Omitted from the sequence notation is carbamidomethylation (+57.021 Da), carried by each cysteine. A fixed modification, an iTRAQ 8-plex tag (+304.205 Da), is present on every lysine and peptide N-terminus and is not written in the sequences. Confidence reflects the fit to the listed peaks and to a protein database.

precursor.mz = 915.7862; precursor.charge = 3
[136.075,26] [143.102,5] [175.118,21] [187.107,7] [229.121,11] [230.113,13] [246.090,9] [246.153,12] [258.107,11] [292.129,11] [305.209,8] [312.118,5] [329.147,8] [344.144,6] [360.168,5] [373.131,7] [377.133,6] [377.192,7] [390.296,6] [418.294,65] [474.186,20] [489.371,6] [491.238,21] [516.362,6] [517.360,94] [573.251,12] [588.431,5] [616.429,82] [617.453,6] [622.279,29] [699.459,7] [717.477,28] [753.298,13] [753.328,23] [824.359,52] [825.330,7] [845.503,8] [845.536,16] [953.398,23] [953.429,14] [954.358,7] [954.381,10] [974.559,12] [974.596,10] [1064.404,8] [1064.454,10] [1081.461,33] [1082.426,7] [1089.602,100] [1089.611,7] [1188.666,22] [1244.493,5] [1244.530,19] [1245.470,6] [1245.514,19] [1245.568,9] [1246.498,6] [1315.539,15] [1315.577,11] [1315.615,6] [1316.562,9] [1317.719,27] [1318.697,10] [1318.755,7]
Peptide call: LVVTQEDVELAYQEAMMNMAR, 99%
PTMs: only the fixed ones
Theoretical neutral mass: 2744.3490 Da
Precursor error: -4.5 ppm
Cleavages seen: 20 of 20
Source protein: Selenide, water dikinase 1 (SEPHS1, A0ABI7XLB9)
Position in protein: 226-246
Fragment assignments:
[136.075,26](imm(Y)) [143.102,5](unknown) [175.118,21](y1) [187.107,7](unknown) [229.121,11](unknown) [230.113,13](internal TQ) [246.090,9](internal MN) [246.153,12](y2) [258.107,11](internal QE) [292.129,11](internal YQ) [305.209,8](unknown) [312.118,5](unknown) [329.147,8](internal QEA) [344.144,6](internal EDV) [360.168,5](y3-NH3) [373.131,7](unknown) [377.133,6](internal MMN) [377.192,7](y3) [390.296,6](a1) [418.294,65](b1) [474.186,20](unknown) [489.371,6](a2) [491.238,21](y4) [516.362,6](unknown) [517.360,94](b2) [573.251,12](unknown) [588.431,5](a3) [616.429,82](b3) [617.453,6](unknown) [622.279,29](y5) [699.459,7](b4-H2O) [717.477,28](b4) [753.298,13](unknown) [753.328,23](y6) [824.359,52](y7) [825.330,7](unknown) [845.503,8](unknown) [845.536,16](b5) [953.398,23](y8) [953.429,14](unknown) [954.358,7](unknown) [954.381,10](unknown) [974.559,12](unknown) [974.596,10](b6) [1064.404,8](unknown) [1064.454,10](unknown) [1081.461,33](y9) [1082.426,7](unknown) [1089.602,100](unknown) [1089.611,7](b7) [1188.666,22](b8) [1244.493,5](unknown) [1244.530,19](y10) [1245.470,6](unknown) [1245.514,19](unknown) [1245.568,9](unknown) [1246.498,6](unknown) [1315.539,15](unknown) [1315.577,11](y11) [1315.615,6](unknown) [1316.562,9](unknown) [1317.719,27](b9) [1318.697,10](unknown) [1318.755,7](unknown)

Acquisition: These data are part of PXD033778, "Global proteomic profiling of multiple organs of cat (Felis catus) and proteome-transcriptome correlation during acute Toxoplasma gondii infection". Biological source: Felis catus. Sample details: time: 7 days post-infection. Proteolysis was carried out with trypsin. The data come from TripleTOF 5600.